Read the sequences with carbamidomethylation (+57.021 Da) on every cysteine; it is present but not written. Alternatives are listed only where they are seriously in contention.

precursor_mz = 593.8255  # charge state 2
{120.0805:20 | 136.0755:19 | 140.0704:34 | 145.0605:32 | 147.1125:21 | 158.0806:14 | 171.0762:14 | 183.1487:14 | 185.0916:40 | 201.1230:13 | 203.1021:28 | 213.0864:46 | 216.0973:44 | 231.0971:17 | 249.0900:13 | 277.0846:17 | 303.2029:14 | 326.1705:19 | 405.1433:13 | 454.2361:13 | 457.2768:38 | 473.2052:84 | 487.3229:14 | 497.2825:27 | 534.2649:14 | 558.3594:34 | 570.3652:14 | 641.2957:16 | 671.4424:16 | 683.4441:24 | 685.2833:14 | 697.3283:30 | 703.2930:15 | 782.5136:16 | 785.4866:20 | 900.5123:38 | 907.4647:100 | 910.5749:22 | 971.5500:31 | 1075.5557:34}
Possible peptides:
#1 SGAADNLAALGVK [0.99]
Mass error: +0.9 ppm
Bond coverage: 9 of 12
Observed mass: 1185.636 Da
Residues whose order the peaks leave open: S1-G2, A9-L10, G11-V12
Explained peaks:
  145.06 b(2)
  147.11 y(1)
  216.10 b(3)
  303.20 y(3)
  487.32 y(5)
  558.36 y(6)
  671.44 y(7)
  785.49 y(8)
  900.51 y(9)
  971.55 y(10)
Probably mixed in: ETPDLM(+15.99)PAPIYYSHK (3+), giving b(2) 231.10, y(4) 534.26, y(5) 697.33, b(6) 703.29, y(7) 907.46, y(9) 1075.56

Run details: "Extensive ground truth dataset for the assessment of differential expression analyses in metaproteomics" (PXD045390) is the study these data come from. Digestion enzyme: trypsin. The measurements used Orbitrap Exploris 480 as the mass spectrometer and HCD for fragmentation.